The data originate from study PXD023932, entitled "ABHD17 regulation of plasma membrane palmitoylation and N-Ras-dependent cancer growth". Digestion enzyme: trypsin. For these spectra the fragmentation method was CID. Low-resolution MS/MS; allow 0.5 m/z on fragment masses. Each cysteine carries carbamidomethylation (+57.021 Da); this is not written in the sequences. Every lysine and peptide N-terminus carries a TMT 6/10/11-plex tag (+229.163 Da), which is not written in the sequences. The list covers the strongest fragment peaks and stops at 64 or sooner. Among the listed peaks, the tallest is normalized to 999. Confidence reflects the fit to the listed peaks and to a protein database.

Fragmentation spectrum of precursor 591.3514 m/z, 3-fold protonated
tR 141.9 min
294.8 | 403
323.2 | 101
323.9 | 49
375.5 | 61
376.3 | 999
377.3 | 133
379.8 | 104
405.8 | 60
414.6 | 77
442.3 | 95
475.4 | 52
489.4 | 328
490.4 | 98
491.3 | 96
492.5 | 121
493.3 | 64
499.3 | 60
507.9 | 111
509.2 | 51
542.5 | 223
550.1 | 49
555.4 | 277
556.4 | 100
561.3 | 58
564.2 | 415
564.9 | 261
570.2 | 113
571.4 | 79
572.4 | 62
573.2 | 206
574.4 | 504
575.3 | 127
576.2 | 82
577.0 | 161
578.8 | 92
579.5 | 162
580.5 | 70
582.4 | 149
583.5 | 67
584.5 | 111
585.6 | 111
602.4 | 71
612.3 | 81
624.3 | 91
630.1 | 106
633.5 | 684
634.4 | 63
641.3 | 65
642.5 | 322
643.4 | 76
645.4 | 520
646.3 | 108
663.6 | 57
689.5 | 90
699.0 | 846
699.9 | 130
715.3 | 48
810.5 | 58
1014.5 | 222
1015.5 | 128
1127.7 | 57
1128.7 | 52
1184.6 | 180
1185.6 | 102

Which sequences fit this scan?
* LVLSWADLGPDK 0.99

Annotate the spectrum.
376.3 y1 +K; 491.3 y2 +D; 294.8 y3^2+ +P; 645.4 y4 +G; 323.2 y4^2+; 379.8 y5^2+ +L; 715.3 y11^2+; 442.3 b2 +LV; 555.4 b3 +L; 642.5 b4 +S; 1014.5 b7 +WAD; 507.9 b7^2+; 1127.7 b8 +L; 564.2 b8^2+; 1184.6 b9 +G; 641.3 b10^2+ +P; 699.0 b11^2+ +D; 810.5 b5-18; 585.6 precursor-18^3+; 377.3 y1 M+1; 556.4 b3 M+1; 643.4 b4 M+1; 646.3 y4 M+1; 1015.5 b7 M+1; 1185.6 b9 M+1

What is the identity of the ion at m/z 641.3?
The m/z 641.3 peak is b10^2+, meaning the first 10 residues (LVLSWADLGP), charge 2+.

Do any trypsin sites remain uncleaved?
No site was missed.

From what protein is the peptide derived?
PX domain-containing protein kinase-like protein (PXK, Q7Z7A4), residues 176 to 187.